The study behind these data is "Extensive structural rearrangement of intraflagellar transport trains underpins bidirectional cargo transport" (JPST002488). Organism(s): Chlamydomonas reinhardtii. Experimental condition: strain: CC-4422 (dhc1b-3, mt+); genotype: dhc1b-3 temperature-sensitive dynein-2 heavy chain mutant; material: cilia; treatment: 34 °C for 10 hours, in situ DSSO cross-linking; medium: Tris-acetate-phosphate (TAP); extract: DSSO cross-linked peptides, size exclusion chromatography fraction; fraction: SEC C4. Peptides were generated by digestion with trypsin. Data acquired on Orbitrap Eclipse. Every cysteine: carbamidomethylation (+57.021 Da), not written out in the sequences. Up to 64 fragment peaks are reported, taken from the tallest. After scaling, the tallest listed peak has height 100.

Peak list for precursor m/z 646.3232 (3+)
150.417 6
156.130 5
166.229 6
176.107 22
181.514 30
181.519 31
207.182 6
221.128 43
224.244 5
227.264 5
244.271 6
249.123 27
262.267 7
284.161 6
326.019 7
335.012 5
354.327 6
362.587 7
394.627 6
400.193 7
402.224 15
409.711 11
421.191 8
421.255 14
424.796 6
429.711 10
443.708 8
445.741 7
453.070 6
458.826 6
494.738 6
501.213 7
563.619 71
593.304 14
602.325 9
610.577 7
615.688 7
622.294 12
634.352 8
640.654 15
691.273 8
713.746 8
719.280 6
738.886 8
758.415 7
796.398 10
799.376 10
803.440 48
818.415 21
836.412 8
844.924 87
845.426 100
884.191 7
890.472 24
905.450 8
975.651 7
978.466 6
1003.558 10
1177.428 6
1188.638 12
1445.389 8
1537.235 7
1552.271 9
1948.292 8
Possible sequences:
  FTPDCKGQISPLGDFVR: 99%
Modifications: only the fixed ones
Intensity explained: 56%
Bonds covered: 9 of 16
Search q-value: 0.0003
From protein: Coatomer subunit alpha (CHLRE_13g565850v5, A0A2K3CZA0)
Location: 1212-1228
Taxon: Chlamydomonas reinhardtii
Peak labels: a2 at 221.128, b2 at 249.123, y7 2+ at 402.224, y3 at 421.255, y8 2+ at 445.741, PDCK internal at 501.213, y15 3+ at 563.619, y5 at 593.304, prec-NH3 3+ at 640.654, y13 2+ at 738.886, y14 2+ at 796.398, y7 at 803.440, y15-NH3 2+ at 836.412, y15 2+ at 844.924, y15 2+ isotope at 845.426, y8 at 890.472, y9 at 1003.558, y11 at 1188.638